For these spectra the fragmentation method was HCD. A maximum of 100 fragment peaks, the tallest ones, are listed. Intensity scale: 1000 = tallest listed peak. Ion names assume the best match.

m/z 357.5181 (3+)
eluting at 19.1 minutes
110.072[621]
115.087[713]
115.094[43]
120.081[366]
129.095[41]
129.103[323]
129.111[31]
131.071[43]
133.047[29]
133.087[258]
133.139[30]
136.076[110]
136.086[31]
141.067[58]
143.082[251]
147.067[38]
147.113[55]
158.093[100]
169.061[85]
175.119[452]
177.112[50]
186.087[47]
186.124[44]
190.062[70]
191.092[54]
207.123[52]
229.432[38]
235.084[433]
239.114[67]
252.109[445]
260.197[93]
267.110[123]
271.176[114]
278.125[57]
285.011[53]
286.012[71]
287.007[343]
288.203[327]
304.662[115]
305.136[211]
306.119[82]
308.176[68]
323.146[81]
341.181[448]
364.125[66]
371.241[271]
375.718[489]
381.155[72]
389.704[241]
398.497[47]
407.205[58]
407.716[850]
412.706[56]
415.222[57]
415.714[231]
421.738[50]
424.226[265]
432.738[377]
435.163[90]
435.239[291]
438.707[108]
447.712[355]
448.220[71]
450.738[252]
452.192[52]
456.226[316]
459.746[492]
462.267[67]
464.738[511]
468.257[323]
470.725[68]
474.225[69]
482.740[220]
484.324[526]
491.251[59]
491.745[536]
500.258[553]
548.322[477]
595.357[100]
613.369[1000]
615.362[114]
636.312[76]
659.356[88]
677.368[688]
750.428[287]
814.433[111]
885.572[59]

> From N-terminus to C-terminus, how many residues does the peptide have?
It has 9 residues.

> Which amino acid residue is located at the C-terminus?
Arginine (R)

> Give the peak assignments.
y5-CH4SO	613.369
y6^2	407.716
a2	115.087
y5	677.368
immonium H	110.072
y8^2	500.258
y8-NH3^2	491.745
y4-CH4SO	484.324
y7^2	464.738
y6-CH4SO^2	375.718
y4	548.322
y1	175.119
y7-CH4SO^2	432.738
y2	288.203
y8-CH4SO^2	468.257
y7-NH3^2	456.226
y3	435.239
y6-CH4SO	750.428
y3-CH4SO	371.241
b2	143.082
y2-NH3	271.176
y6	814.433
y1-NH3	158.093
y5-H2O	659.356
ANH internal	323.146
b6	636.312
NHE internal	381.155
b3-H2O	239.114
y8-H2O^2	491.251
ANHE internal	452.192

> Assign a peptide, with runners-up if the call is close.
AANHELM[Oxidation]LR, firm, 99%

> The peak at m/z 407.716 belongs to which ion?
Peak at m/z 407.716, assigned y6^2: the last 6 residues (HELMLR), charge 2+.